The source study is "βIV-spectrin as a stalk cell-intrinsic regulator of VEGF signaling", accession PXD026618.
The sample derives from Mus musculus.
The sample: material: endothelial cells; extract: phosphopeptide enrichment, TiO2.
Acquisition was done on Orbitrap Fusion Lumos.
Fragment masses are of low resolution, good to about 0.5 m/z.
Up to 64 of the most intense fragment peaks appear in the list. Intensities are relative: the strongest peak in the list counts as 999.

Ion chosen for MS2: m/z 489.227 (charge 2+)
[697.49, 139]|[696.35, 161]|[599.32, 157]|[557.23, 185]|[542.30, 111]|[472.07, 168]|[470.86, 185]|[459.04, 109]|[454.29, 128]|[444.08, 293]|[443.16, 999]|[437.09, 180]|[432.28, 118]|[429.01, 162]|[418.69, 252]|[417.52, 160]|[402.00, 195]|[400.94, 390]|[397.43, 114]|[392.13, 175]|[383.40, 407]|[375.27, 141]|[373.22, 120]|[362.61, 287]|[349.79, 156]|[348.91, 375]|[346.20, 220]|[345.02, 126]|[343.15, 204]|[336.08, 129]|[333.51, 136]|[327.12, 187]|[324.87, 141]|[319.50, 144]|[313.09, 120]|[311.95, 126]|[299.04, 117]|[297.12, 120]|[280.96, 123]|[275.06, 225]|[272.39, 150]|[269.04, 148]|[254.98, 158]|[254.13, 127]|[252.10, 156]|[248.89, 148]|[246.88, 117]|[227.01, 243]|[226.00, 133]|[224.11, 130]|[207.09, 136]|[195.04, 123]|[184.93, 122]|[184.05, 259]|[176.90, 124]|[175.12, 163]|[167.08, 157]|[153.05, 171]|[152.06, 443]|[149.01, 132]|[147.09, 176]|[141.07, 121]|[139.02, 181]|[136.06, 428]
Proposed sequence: NS[Phospho]PGVPAGAK, probability 0.99
Protein: Golgin subfamily A member 2 (Golga2, Q921M4)
Residues: 36-45
Organism: Mus musculus
Neutral mass: 976.439 Da
Ion assignments:
- y1, 147.09
- b2-H3PO4, 184.05
- a2, 254.13
- y3, 275.06
- b3-H3PO4, 280.96
- y4, 346.20
- y8(2+), 348.91
- y9-H3PO4(2+), 383.40
- b5-H3PO4, 437.09
- y5, 443.16
- y5+i, 444.08
- y6, 542.30
- y7, 599.32
- y8, 696.35